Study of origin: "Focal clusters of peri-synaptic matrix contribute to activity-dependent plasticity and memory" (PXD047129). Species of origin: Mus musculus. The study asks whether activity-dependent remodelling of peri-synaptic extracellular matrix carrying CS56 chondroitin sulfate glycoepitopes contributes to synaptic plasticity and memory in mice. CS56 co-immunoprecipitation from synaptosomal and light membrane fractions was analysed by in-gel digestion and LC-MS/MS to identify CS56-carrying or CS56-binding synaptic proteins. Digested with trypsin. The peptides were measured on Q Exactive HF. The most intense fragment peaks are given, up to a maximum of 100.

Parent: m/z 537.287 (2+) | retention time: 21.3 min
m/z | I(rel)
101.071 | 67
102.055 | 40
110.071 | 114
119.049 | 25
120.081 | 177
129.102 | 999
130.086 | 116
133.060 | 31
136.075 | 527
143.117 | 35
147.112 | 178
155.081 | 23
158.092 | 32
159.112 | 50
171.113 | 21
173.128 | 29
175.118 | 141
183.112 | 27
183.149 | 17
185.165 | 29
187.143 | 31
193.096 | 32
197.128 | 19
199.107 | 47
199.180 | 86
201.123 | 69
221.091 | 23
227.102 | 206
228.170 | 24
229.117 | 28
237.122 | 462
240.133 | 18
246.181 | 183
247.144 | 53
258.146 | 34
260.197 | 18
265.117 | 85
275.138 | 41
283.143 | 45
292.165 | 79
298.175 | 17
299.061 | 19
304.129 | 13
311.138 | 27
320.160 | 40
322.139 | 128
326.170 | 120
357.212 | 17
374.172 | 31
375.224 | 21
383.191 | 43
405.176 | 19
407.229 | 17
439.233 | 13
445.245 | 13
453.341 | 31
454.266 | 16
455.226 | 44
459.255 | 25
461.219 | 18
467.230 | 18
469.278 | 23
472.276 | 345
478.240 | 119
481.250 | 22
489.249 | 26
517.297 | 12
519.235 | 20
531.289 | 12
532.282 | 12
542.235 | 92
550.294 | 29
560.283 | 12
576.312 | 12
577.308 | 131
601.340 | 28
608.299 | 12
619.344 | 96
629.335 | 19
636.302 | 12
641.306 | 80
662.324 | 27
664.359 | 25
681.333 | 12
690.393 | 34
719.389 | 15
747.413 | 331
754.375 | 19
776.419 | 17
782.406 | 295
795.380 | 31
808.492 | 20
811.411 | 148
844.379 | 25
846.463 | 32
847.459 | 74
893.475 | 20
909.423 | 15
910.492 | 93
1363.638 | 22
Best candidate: YKYFPEVK
ID confidence: confident
PTMs: none; Matched intensity: 48%; Protein match: Glutamate decarboxylase 1 (Gad1, P48318); Neutral mass: 1072.559 Da; Order taken from the database: none
Fragment annotation:
147.11	y1 +K
246.18	y2 +V
375.22	y3 +E
472.28	y4 +P
619.34	y5 +F
782.41	y6 +Y
910.49	y7 +K
292.17	b2 +YK
455.23	b3 +Y
129.10	y1-18
130.09	y1-17
228.17	y2-18
357.21	y3-18
454.27	y4-18
383.19	y6-17^2+
893.48	y7-17
275.14	b2-17
681.33	b5-18
326.17	internal PEV
374.17	internal FPE
439.23	internal KYF
102.06	imm(E)
120.08	imm(F)
136.08	imm(Y)
Likely co-fragmented peptide: TYGLVGYM[Oxidation]R, charge 2, m/z 538.27; its peaks: y1 175.12, b2 265.12, b3 322.14, y4 542.24, y5 641.31, b7 754.38, y7 811.41